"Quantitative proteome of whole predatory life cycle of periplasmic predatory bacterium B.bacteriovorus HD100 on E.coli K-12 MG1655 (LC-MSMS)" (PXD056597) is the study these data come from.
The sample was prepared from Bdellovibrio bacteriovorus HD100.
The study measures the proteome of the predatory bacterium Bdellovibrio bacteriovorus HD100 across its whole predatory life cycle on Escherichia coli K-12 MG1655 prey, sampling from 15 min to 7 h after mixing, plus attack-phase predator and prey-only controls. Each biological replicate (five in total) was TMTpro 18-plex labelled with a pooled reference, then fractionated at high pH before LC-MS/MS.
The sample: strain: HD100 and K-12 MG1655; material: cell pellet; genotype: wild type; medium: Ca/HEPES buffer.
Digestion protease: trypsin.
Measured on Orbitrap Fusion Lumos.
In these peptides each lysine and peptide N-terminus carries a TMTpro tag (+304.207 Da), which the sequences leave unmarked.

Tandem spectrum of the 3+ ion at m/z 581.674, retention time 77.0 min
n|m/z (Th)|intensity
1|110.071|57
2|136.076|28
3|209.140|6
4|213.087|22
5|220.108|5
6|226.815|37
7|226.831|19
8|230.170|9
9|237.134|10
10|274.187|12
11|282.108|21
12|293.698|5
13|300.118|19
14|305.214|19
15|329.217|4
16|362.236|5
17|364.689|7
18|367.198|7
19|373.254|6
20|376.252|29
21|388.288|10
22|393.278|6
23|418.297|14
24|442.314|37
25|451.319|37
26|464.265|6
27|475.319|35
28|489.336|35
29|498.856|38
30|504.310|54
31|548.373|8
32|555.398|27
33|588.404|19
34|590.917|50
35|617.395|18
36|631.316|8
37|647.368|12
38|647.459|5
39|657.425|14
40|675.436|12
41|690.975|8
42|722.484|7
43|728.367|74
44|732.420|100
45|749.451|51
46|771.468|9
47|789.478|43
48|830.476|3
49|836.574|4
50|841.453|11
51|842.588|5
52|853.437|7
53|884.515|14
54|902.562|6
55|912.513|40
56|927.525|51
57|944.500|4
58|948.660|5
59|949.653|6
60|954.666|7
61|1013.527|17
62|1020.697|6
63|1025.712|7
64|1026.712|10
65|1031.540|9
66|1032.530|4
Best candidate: GLISNILPNNEVR (tentative, 50%); or GLISNIIPNNEVR (tentative, 50%)
The I/L forms fit the peaks equally well.
Observed mass: 1742.000 Da
Peak labels, assuming the first: 274.187: y2; 631.316: y5; 728.367: y6; 364.689: y6^2+; 841.453: y7; 362.236: b1; 475.319: b2; 588.404: b3; 675.436: b4; 789.478: b5; 902.562: b6; 657.425: b4-18; 771.468: b5-18; 305.214: tag ion